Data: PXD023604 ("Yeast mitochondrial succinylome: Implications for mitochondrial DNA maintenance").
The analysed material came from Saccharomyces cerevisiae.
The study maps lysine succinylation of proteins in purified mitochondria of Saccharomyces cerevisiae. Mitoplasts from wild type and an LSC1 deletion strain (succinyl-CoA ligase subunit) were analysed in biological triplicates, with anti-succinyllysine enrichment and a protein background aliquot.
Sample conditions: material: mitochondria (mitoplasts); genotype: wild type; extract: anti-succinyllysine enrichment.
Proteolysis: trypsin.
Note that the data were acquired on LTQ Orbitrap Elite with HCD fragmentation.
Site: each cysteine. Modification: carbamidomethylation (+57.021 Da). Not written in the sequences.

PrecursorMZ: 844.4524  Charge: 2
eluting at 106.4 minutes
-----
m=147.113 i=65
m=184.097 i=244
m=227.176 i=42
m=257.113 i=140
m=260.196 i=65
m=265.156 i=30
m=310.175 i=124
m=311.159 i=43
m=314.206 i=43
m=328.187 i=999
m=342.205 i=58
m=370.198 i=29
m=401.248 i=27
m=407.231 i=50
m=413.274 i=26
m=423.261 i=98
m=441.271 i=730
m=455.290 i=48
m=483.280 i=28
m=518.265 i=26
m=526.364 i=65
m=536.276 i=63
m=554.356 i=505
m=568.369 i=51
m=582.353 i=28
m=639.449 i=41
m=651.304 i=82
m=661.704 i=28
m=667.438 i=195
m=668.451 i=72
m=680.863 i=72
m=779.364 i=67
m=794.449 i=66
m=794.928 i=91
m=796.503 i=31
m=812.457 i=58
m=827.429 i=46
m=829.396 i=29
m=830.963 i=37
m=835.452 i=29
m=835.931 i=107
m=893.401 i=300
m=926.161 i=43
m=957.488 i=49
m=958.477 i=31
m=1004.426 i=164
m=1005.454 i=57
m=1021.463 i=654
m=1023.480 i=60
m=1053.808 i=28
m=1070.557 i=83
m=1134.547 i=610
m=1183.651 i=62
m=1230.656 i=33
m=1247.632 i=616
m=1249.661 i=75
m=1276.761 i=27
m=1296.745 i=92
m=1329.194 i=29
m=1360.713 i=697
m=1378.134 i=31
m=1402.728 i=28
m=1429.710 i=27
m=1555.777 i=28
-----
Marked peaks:
- y1, 147.11
- y2, 260.20
- y3, 407.23
- y4, 536.28
- y5, 651.30
- y6, 779.36
- y7, 893.40
- y8, 1021.46
- y9, 1134.55
- y10, 1247.63
- y11, 1360.71
- y11^2+, 680.86
- y12^2+, 794.93
- b2, 328.19
- b3, 441.27
- b4, 554.36
- b5, 667.44
- y4-H2O, 518.27
- y8-NH3, 1004.43
- b2-H2O, 310.18
- b2-NH3, 311.16
- b3-H2O, 423.26
- a3, 413.27
- a4, 526.36
- a5, 639.45
- prec-CH4SO^2+, 812.46
- prec-H2O^2+, 835.45
- prec-NH3^2+, 835.93
- internal LL, 227.18
- internal K(+100.02)L-CO, 314.21
- internal K(+100.02)L, 342.21
- internal K(+100.02)LL, 455.29
- internal K(+100.02)LLI, 568.37
Likeliest peptide: VK(+100.02)LLIQNQDEM(+15.99)LK [85%] / VK(+100.02)ILIQNQDEM(+15.99)IK [10%]
The I/L forms fit the peaks equally well.
Chemical formula: C73H126N18O25S; Monoisotopic mass: 1686.8862 Da; Share of listed intensity explained: 81%; Residues the ladder does not order: none